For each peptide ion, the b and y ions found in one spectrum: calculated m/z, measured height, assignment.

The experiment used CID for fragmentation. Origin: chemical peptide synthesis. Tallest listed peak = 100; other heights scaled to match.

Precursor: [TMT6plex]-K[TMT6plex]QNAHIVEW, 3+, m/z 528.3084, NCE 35
[205.10, 10] y1;
[334.14, 6] y2;
[415.27, 2] b3^2;
[433.21, 4] y3;
[450.79, 18] b4^2;
[575.86, 51] b6^2;
[625.39, 100] b7^2;
[689.91, 59] b8^2

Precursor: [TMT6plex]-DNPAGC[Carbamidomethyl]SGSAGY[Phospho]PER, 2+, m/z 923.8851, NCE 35
[345.20, 95] b1;
[401.21, 54] y3;
[430.17, 1] y7^2;
[458.68, 3] y8^2;
[459.24, 89] b2;
[502.20, 1] y9^2;
[556.29, 20] b3;
[582.21, 1] y10^2;
[610.72, 6] y11^2;
[627.33, 57] b4;
[644.24, 11] y4;
[646.24, 2] y12^2;
[684.35, 40] b5;
[694.77, 1] y13^2;
[701.27, 53] y5;
[751.79, 4] y14^2;
[772.30, 43] y6;
[844.38, 56] b6;
[859.33, 58] y7;
[916.36, 13] y8;
[931.41, 13] b7;
[988.44, 32] b8;
[1003.39, 41] y9;
[1075.47, 33] b9;
[1146.50, 59] b10;
[1163.42, 6] y10;
[1203.53, 28] b11;
[1220.44, 69] y11;
[1291.48, 43] y12;
[1388.53, 100] y13;
[1446.56, 68] b12;
[1502.57, 62] y14;
[1543.61, 1] b13;
[1672.65, 29] b14

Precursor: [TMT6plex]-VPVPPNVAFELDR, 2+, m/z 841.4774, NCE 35
[329.24, 33] b1;
[403.23, 2] y3;
[426.29, 3] b2;
[525.36, 14] b3;
[579.30, 19] y10^2;
[679.34, 1] y5;
[750.38, 2] y6;
[833.51, 1] b6;
[932.58, 1] b7;
[1003.61, 1] b8;
[1060.54, 2] y9;
[1157.59, 23] y10;
[1256.66, 1] y11;
[1279.72, 2] b10;
[1353.72, 100] y12;
[1507.84, 6] b12

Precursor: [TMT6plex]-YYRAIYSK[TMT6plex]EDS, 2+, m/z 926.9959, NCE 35
[712.40, 1] b3;
[752.44, 2] b8^2;
[794.41, 2] y5;
[816.96, 9] b9^2;
[874.47, 100] b10^2;
[896.52, 3] b5;
[957.47, 1] y6;
[1059.58, 1] b6;
[1141.59, 2] y8

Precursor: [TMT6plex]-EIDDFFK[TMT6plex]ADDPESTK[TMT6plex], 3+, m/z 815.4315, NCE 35
[359.21, 5] b1;
[376.28, 6] y1;
[472.30, 3] b2;
[477.32, 4] y2;
[546.27, 1] y8^2;
[564.36, 9] y3;
[587.32, 15] b3;
[677.38, 11] b7^2;
[693.40, 2] y4;
[702.35, 20] b4;
[712.89, 5] b8^2;
[724.90, 2] y9^2;
[770.41, 40] b9^2;
[790.45, 100] y5;
[798.44, 5] y10^2;
[827.92, 90] b10^2;
[849.42, 2] b5;
[871.97, 21] y11^2;
[876.45, 1] b11^2;
[905.48, 20] y6;
[929.49, 11] y12^2;
[940.97, 4] b12^2;
[984.49, 1] b13^2;
[987.00, 3] y13^2;
[996.49, 3] b6;
[1020.50, 2] y7;
[1035.01, 2] b14^2;
[1043.54, 5] y14^2;
[1091.54, 3] y8;
[1654.84, 2] b10

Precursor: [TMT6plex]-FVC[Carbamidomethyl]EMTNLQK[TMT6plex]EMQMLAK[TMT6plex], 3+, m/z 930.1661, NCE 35
[376.28, 47] y1;
[377.24, 31] b1;
[447.31, 31] y2;
[475.77, 3] y6^2;
[476.31, 21] b2;
[560.40, 24] y3;
[636.34, 12] b3;
[691.44, 34] y4;
[718.92, 17] y8^2;
[765.38, 26] b4;
[782.95, 21] y9^2;
[819.50, 26] y5;
[839.49, 41] y10^2;
[855.46, 50] b10^2;
[896.42, 41] b5;
[919.98, 34] b11^2;
[947.04, 12] y12^2;
[950.54, 29] y6;
[985.50, 34] b12^2;
[997.47, 10] b6;
[1012.56, 24] y13^2;
[1049.53, 38] b13^2;
[1077.08, 14] y14^2;
[1079.58, 26] y7;
[1111.51, 17] b7;
[1115.05, 50] b14^2;
[1157.10, 74] y15^2;
[1171.59, 52] b15^2;
[1206.63, 43] y16^2;
[1207.11, 100] b16^2;
[1224.60, 14] b8;
[1352.65, 14] b9;
[1436.84, 5] y8;
[1564.90, 3] y9;
[1677.98, 2] y10;
[1709.91, 2] b10

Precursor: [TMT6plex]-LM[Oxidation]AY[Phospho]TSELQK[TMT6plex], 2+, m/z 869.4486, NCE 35
[343.25, 83] b1;
[376.28, 84] y1;
[490.29, 38] b2;
[504.33, 60] y2;
[561.33, 12] b3;
[589.29, 2] y7^2;
[617.42, 100] y3;
[698.33, 3] y9^2;
[746.46, 25] y4;
[804.36, 20] b4;
[833.49, 47] y5;
[905.40, 10] b5;
[934.54, 49] y6;
[992.44, 5] b6;
[1121.48, 44] b7;
[1177.57, 29] y7;
[1234.56, 37] b8;
[1248.61, 79] y8;
[1362.62, 50] b9;
[1395.64, 41] y9

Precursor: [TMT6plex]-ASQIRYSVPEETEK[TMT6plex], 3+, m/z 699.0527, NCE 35
[253.16, 2] y2^2;
[301.21, 5] b1;
[376.28, 33] y1;
[388.24, 2] b2;
[393.25, 22] b5^2;
[474.78, 7] b6^2;
[481.26, 23] y6^2;
[505.32, 14] y2;
[516.30, 17] b3;
[518.29, 31] b7^2;
[530.79, 2] y7^2;
[567.83, 52] b8^2;
[574.31, 1] y8^2;
[606.37, 37] y3;
[616.35, 13] b9^2;
[629.38, 16] b4;
[655.84, 13] y9^2;
[680.87, 31] b10^2;
[733.89, 7] y10^2;
[735.41, 35] y4;
[745.40, 39] b11^2;
[790.43, 8] y11^2;
[795.92, 7] b12^2;
[854.46, 5] y12^2;
[860.44, 36] b13^2;
[864.45, 7] y5;
[897.98, 28] y13^2;
[961.50, 100] y6;
[1035.58, 2] b7;
[1060.57, 6] y7;
[1134.65, 23] b8;
[1147.60, 6] y8;
[1310.67, 4] y9;
[1489.78, 2] b11;
[1590.83, 1] b12

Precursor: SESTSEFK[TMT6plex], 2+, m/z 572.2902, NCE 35
[217.08, 9] b2;
[304.11, 5] b3;
[370.21, 5] y4^2;
[376.28, 71] y1;
[405.16, 10] b4;
[420.74, 2] y5^2;
[464.25, 22] y6^2;
[492.19, 13] b5;
[523.34, 73] y2;
[528.77, 100] y7^2;
[621.24, 13] b6;
[652.39, 30] y3;
[739.42, 52] y4;
[768.30, 8] b7;
[840.47, 8] y5;
[927.50, 9] y6

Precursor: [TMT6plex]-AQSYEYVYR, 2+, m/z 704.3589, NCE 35
[300.66, 1] y4^2;
[301.21, 17] b1;
[338.18, 9] y2;
[429.27, 18] b2;
[437.25, 5] y3;
[516.30, 14] b3;
[600.31, 91] y4;
[679.36, 17] b4;
[729.36, 7] y5;
[808.40, 100] b5;
[892.42, 14] y6;
[971.47, 49] b6;
[979.45, 26] y7;
[1070.54, 65] b7;
[1107.51, 31] y8;
[1233.60, 31] b8

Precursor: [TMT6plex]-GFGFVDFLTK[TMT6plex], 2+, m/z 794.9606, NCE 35
[287.19, 5] b1;
[376.28, 12] y1;
[434.26, 6] b2;
[477.32, 16] y2;
[491.28, 7] b3;
[590.41, 10] y3;
[638.35, 18] b4;
[737.48, 90] y4;
[852.45, 100] b6;
[951.57, 12] y6;
[999.51, 10] b7;
[1098.64, 5] y7;
[1112.60, 13] b8;
[1155.66, 11] y8;
[1213.65, 6] b9;
[1302.73, 5] y9

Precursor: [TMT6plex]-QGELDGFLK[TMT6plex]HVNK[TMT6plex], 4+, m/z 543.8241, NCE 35
[295.20, 1] y3^2;
[358.23, 3] b1;
[361.91, 4] y5^3;
[363.73, 11] y4^2;
[376.28, 8] y1;
[399.60, 5] y6^3;
[415.25, 4] b2;
[448.62, 3] y7^3;
[467.63, 100] y8^3;
[490.32, 58] y2;
[505.97, 4] y9^3;
[528.64, 40] b10^3;
[561.66, 25] b11^3;
[589.39, 21] y3;
[598.90, 11] y6^2;
[599.67, 8] b12^3;
[605.69, 5] y12^3;
[657.38, 5] b4;
[672.43, 22] y7^2;
[700.94, 8] y8^2;
[723.92, 58] b9^2;
[726.45, 10] y4;
[758.46, 5] y9^2;
[772.40, 35] b5;
[792.45, 10] b10^2;
[815.00, 1] y10^2;
[829.43, 10] b6;
[908.03, 2] y12^2;
[976.49, 6] b7;
[1089.58, 1] b8